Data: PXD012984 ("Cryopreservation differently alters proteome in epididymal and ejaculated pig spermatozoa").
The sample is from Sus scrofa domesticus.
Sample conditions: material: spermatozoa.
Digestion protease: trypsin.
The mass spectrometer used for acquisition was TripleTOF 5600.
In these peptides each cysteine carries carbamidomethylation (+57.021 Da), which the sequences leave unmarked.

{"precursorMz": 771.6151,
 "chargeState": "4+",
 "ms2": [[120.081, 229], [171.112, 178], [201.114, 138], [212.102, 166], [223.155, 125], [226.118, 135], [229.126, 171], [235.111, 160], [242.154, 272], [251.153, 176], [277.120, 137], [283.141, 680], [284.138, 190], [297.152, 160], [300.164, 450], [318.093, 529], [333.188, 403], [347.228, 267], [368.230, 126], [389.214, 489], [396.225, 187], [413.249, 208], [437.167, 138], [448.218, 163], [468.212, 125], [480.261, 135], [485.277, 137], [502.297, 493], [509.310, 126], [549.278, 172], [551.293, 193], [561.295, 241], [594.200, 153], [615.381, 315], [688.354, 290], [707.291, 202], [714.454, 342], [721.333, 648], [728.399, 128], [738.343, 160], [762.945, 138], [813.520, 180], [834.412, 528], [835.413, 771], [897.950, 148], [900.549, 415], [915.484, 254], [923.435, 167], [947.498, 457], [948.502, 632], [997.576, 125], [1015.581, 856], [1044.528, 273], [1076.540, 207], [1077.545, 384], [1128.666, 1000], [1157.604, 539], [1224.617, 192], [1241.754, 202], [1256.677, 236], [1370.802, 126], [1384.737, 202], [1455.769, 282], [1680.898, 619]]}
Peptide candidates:
1. VVICAPSPDAPMFVMGVNEKDYNPGTM(ox)K: 50%
2. VVICAPSPDAPMFVM(ox)GVNEKDYNPGTMK: 5%
Observed mass: 3082.431 Da
Interpreted peaks, assuming the first:
* 120.081 = F immonium
* 277.120 = y2-NH3
* 549.278 = y5
* 923.435 = y16^2+